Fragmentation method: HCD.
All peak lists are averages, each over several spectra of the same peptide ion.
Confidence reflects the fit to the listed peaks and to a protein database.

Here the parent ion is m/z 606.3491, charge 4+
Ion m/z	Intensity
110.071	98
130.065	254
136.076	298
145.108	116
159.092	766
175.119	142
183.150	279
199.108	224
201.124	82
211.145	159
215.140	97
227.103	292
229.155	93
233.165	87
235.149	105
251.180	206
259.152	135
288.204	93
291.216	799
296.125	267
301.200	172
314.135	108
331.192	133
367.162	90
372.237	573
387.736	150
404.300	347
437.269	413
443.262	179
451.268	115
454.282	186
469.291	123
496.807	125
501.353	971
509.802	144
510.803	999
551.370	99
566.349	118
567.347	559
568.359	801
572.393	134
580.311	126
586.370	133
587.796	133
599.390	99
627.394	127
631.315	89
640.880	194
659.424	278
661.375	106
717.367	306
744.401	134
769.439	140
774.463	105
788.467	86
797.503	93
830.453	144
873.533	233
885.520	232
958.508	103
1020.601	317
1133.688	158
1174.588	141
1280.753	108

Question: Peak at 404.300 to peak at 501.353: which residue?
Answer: Difference 97.053, in line with proline (P) (residue mass 97.053).

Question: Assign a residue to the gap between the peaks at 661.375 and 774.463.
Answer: The gap amounts to 113.088; the matching residue is leucine or isoleucine (L/I) at residue mass 113.084.

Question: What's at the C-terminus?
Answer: K, lysine.

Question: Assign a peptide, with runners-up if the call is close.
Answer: [iTRAQ4plex]-K[iTRAQ4plex]EDLVFIFWAPESAPLK[iTRAQ4plex] (confident, 99%)

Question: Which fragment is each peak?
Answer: b6²⁺ = 510.803, y3 = 501.353, y1 = 291.216, imm(W) = 159.092, b7²⁺ = 567.347, b5²⁺ = 437.269, y2 = 404.300, b6 = 1020.601, int. PE = 227.103, int. PL-CO = 183.150, y5 = 659.424, int. PES-H2O = 296.125, b5 = 873.533, y7 = 885.520, int. PE-CO = 199.108, y3²⁺ = 251.180, b8²⁺ = 640.880, y7²⁺ = 443.262, int. PL = 211.145, b7 = 1133.688, b4²⁺ = 387.736, b10²⁺ = 769.439, y4 = 572.393, b3²⁺ = 331.192, intact tag = 145.108, int. PES = 314.135, b8 = 1280.753, b3 = 661.375, b4 = 774.463, y6 = 788.467

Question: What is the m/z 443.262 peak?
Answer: m/z: 443.262 | Ion: y7²⁺ | Description: the last 7 residues (PESAPLK), charge 2+